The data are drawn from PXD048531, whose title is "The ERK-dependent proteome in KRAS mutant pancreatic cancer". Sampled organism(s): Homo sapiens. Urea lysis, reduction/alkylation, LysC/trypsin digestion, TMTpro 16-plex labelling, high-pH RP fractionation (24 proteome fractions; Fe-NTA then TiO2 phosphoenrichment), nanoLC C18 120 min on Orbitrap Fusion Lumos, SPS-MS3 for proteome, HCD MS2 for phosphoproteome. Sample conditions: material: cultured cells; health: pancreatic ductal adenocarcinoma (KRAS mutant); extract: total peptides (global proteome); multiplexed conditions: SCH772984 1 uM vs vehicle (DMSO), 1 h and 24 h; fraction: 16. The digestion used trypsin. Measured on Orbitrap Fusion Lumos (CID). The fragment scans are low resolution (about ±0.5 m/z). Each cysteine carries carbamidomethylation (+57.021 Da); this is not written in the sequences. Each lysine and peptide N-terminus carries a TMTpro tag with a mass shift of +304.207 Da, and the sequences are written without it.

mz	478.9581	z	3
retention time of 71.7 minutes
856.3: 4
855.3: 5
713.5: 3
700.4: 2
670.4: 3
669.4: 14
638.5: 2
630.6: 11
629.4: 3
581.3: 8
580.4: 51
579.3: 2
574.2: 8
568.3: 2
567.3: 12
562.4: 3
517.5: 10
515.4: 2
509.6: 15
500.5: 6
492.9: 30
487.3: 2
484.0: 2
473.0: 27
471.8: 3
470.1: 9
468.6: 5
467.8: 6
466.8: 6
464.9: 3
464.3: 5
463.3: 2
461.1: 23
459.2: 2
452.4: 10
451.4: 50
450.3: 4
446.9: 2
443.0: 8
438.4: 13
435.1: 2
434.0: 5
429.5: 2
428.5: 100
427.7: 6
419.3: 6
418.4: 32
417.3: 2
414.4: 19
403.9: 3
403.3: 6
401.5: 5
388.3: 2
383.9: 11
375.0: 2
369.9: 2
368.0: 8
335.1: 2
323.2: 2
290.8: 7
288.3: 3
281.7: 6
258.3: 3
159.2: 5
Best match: LPPGWEK
Confidence in the match: 99%
Calculated monoisotopic mass: 1433.8528 Da
Intensity explained: 62%
Measured neutral mass: 1433.852 Da
Order not shown by the fragments: P3-G4
Assignments:
159.2  immonium W
383.9  y3^2
418.4  b1
428.5  b5^2
451.4  y1
452.4  y1 isotope
461.1  y5^2
473.0  precursor-18^3
492.9  b6^2
509.6  y6^2
515.4  b2
562.4  y2-18
580.4  y2
581.3  y2 isotope
669.4  b4
670.4  b4 isotope